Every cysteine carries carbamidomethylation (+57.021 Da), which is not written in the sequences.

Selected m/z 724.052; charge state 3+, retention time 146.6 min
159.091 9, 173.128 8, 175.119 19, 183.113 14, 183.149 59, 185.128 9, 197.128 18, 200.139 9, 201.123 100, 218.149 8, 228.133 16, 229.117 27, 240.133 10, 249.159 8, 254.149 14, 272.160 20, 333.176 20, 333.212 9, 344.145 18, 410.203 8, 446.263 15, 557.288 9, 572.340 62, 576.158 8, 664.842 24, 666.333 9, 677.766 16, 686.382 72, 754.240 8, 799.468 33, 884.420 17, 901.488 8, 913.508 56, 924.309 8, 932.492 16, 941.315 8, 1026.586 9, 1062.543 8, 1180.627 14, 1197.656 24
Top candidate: DLDSSLASLAGNLNINPAASVK (prob. 0.90)
Formula: C92H156N26O34
Bond coverage: 9 of 21
Protein match: PICALM (MEDL_50572, A0A8S3U662)
Location: 480-501
Species: Mytilus edulis
Order not fixed by the main ion series: D1-L2, S4-A10, G11-N12, P17-A19, S20-K22
Peak annotations: 333.212 is y3; 572.340 is y6; 686.382 is y7; 799.468 is y8; 913.508 is y9; 1026.586 is y10; 1197.656 is y12; 229.117 is b2; 344.145 is b3; 1180.627 is y12-NH3; 201.123 is a2; 185.128 is LA internal; 200.139 is NL-CO internal; 228.133 is NL internal; 240.133 is PAA internal; 254.149 is SLA-H2O internal; 272.160 is SLA internal

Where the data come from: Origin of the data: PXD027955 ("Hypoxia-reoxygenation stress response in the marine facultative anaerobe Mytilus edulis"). Taxon: Mytilus edulis. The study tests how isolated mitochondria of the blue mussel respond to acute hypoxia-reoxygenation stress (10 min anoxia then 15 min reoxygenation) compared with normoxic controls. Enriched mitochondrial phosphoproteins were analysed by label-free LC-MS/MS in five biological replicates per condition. Experimental condition: material: digestive gland mitochondria; extract: phosphoprotein enrichment; treatment: hypoxia-reoxygenation (10 min anoxia, 15 min reoxygenation). Digestion protease: trypsin. Run on Q Exactive.